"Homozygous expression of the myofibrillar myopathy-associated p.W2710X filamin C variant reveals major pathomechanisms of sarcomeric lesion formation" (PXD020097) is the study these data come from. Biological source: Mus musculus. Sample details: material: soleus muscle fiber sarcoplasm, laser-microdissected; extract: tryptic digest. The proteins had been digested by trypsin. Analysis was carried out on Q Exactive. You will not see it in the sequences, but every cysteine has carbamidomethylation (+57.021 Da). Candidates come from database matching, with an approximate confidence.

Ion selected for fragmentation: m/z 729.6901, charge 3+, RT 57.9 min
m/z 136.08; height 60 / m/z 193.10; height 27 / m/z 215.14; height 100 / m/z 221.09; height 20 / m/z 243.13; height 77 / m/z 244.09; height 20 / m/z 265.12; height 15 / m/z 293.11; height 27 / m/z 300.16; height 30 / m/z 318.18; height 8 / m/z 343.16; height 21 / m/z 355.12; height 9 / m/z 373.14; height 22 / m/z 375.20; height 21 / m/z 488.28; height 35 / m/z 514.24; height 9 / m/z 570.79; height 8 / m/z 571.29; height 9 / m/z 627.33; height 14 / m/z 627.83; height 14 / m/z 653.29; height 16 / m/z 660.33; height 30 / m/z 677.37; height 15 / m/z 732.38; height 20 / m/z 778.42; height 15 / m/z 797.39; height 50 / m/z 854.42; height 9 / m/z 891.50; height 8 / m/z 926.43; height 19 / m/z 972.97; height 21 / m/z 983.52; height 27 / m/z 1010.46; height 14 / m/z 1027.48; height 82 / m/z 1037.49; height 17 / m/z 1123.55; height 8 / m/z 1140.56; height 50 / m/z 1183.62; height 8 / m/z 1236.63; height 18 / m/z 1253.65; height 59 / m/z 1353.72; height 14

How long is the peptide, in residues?
The peptide has 20 residues.

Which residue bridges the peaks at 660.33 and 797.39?
The interval measures 137.06 and matches histidine (H), residue mass 137.06.

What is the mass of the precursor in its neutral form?
The calculation (m/z − 1.00728) × 3 returns 2186.048 Da.

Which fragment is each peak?
318.18: y_3+; 375.20: y_4+; 488.28: y_5+; 660.33: y_7+; 797.39: y_8+; 926.43: y_9+; 1027.48: y_10+; 514.24: y_10++; 1140.56: y_11+; 570.79: y_11++; 1253.65: y_12+; 627.33: y_12++; 972.97: y_18++; 1037.49: y_19++; 243.13: b_2+; 300.16: b_3+; 1010.46: y_10-NH3+; 1236.63: y_12-NH3+; 732.38: y_14-NH3++; 854.42: y_16-NH3++; 215.14: a_2+; 193.10: internal-GY-CO; 221.09: internal-GY; 244.09: internal-DQ; 265.12: internal-YE-CO; 293.11: internal-YE; 343.16: internal-DQV; 355.12: internal-EDQ-H2O; 373.14: internal-EDQ; 136.08: immonium Y; 571.29: y_11++ iso1; 627.83: y_12++ iso1

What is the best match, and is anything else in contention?
  IEGYEDQVLITEHGDLGNGK (near certain)